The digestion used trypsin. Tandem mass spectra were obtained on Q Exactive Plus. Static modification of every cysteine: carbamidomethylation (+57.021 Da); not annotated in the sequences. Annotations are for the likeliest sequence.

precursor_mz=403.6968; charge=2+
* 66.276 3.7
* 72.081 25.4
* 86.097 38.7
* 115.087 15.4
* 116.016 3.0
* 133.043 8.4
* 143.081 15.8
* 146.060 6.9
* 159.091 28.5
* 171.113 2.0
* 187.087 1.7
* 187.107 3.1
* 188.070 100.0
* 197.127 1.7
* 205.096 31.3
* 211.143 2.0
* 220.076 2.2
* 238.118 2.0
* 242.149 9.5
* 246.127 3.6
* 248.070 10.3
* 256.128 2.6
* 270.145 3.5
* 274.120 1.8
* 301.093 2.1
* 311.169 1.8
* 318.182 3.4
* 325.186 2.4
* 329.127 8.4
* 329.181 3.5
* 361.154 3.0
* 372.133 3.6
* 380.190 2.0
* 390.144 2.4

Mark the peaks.
205.096 is y1 +W; 318.182 is y2 +L; 143.081 is b2 +AA; 242.149 is b3 +V; 329.181 is b4 +S; 187.087 is y1-H2O; 311.169 is b4-H2O; 115.087 is a2; 171.113 is internal-AV; 187.107 is internal-VS; 220.076 is internal-SC-CO; 246.127 is internal-CL-CO; 248.070 is internal-SC; 274.120 is internal-CL; 361.154 is internal-SCL; 72.081 is imm V; 86.097 is imm L/I; 133.043 is imm C(cam); 159.091 is imm W

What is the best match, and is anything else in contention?
AAVSCLW
Certainty: good, 95%

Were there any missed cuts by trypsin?
No site was missed.

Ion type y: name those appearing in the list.
y1 and y2.

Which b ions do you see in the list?
b2, b3 and b4.

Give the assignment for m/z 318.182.
The ion at m/z 318.182 is y2, corresponding to the last 2 residues (LW), charge 1+.